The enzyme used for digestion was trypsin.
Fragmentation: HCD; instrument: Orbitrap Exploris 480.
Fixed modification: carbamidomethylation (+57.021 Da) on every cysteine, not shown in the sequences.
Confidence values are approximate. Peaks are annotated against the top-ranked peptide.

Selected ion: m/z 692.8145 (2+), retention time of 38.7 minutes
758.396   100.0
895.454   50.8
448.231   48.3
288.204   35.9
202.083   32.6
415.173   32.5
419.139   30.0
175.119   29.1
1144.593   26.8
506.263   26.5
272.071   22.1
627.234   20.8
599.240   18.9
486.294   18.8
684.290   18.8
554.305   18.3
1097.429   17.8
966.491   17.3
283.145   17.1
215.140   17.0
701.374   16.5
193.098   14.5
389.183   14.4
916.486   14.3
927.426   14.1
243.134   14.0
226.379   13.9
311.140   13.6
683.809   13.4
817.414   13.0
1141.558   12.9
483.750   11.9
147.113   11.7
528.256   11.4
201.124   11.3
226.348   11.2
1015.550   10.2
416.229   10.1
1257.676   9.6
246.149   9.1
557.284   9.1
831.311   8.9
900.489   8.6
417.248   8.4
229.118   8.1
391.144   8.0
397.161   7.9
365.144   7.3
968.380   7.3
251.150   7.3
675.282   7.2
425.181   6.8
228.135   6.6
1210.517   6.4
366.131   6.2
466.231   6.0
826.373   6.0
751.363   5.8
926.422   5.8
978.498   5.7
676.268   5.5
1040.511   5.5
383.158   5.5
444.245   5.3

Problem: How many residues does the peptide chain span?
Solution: Residues: 11.

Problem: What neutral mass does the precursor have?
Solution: 1383.614 Da, calculated as (m/z − 1.00728) × 2.

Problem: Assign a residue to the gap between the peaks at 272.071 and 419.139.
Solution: It works out to 147.068, which fits phenylalanine (F) (residue mass 147.068).

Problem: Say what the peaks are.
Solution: 175.119 y1 +R, 288.204 y2 +L, 417.248 y3 +E, 554.305 y4 +H, 701.374 y5 +F, 758.396 y6 +G, 895.454 y7 +H, 448.231 y7 2+, 966.491 y8 +A, 483.750 y8 2+, 557.284 y9 2+ +F, 272.071 b2 +CQ(-nh3), 419.139 b3 +F, 627.234 b5 +AH, 968.380 b8 +GFH, 1097.429 b9 +E, 1210.517 b10 +L, 391.144 a3, 599.240 a5, 683.809 precursor-H2O 2+, 215.140 int EL-CO, 243.134 int EL

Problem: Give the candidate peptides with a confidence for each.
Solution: CQ(-nh3)FAHGFHELR, probability 90%

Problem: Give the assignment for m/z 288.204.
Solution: What appears at m/z 288.204 is y2, namely the last 2 residues (LR), charge 1+.

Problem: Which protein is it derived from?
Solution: mRNA decay activator protein ZFP36L2 (ZFP36L2, P47974), residues 174 to 184.